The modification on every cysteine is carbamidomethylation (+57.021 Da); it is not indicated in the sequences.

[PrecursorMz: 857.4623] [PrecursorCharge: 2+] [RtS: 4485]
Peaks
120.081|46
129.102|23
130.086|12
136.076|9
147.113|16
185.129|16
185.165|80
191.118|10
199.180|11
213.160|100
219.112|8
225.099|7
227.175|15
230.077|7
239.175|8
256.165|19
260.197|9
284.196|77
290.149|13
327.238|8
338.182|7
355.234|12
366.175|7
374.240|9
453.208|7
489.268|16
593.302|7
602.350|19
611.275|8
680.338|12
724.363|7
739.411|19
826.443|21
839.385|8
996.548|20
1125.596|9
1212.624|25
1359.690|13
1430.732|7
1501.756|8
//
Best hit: VLAAFSEGLSHLDNLK
Estimated probability: 0.99
Elemental formula: C77H124N20O24; Mass error: +0.2 ppm; Intensity explained: 89%; Bonds covered: 13 of 15; Measured neutral mass: 1712.910 Da; Order taken from the database: V1-L2, G8-L9
Peak annotations: 147.113 is y1; 260.197 is y2; 374.240 is y3; 489.268 is y4; 602.350 is y5; 739.411 is y6; 826.443 is y7; 996.548 is y9; 1125.596 is y10; 1212.624 is y11; 1359.690 is y12; 1430.732 is y13; 1501.756 is y14; 213.160 is b2; 284.196 is b3; 355.234 is b4; 129.102 is y1-H2O; 130.086 is y1-NH3; 185.165 is a2; 327.238 is a4; 185.129 is internal LA; 191.118 is internal AF-CO; 219.112 is internal AF; 225.099 is internal SH; 230.077 is internal DN; 256.165 is internal LAA; 290.149 is internal AAF; 338.182 is internal LSH; 366.175 is internal HLD; 453.208 is internal SHLD; 120.081 is imm. F

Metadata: The protein sample was treated with trypsin for digestion. For these measurements the instrument was Q Exactive.